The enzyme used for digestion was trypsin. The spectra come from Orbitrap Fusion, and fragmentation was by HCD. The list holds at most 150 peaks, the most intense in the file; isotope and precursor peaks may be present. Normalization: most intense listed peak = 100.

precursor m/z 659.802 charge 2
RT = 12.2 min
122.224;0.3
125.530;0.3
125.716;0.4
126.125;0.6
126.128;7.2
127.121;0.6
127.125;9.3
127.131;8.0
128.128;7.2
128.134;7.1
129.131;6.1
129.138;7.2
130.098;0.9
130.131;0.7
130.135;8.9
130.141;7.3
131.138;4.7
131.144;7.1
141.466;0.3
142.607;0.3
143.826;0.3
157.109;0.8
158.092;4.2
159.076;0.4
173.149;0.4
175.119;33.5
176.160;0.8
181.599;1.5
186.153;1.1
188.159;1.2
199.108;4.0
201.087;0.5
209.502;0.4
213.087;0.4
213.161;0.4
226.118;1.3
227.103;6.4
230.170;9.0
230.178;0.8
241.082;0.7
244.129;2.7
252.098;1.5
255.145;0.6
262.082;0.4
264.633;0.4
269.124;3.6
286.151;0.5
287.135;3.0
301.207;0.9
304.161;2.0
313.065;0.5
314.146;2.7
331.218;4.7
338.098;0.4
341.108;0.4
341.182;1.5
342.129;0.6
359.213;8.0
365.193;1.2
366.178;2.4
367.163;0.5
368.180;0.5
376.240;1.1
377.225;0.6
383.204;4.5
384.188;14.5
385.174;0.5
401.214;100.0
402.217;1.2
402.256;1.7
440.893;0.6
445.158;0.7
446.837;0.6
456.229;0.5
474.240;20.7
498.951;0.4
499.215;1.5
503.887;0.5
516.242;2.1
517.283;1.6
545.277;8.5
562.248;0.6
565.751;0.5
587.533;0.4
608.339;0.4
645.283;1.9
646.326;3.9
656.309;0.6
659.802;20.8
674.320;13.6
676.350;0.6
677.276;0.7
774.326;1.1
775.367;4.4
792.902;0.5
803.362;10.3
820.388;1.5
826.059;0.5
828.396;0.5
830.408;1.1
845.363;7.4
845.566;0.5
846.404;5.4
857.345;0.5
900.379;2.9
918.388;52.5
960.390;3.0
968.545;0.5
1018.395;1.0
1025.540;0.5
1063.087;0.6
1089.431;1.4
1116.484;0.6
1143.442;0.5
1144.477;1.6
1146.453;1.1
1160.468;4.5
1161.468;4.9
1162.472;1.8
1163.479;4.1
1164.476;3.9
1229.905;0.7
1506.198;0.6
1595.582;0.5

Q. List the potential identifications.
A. [TMT6plex]-EDAEEDPER
Confidence in the match: 99%

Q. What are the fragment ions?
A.
126.125,reporter ion
126.128,reporter ion
127.121,reporter ion
127.125,reporter ion
127.131,reporter ion
128.128,reporter ion
128.134,reporter ion
129.131,reporter ion
129.138,reporter ion
130.131,reporter ion
130.135,reporter ion
130.141,reporter ion
131.138,reporter ion
131.144,reporter ion
157.109,y1-H2O
158.092,y1-NH3
175.119,y1
199.108,internal-PE-CO
201.087,internal-AE
213.087,internal-DP
227.103,internal-PE
230.170,whole tag
286.151,y2-H2O
287.135,y2-NH3
304.161,y2
331.218,a1
342.129,internal-EDP
359.213,b1
383.204,y3-H2O
384.188,y3-NH3
401.214,y3
402.217,y3 isotope
445.158,internal-DAEE
456.229,b2-H2O
474.240,b2
499.215,y4-NH3
516.242,y4
517.283,a3
545.277,b3
645.283,y5
646.326,a4
656.309,b4-H2O
659.802,precursor^2
674.320,b4
774.326,y6
775.367,a5
803.362,b5
845.363,y7
900.379,b6-H2O
918.388,b6
960.390,y8
1116.484,a8
1144.477,b8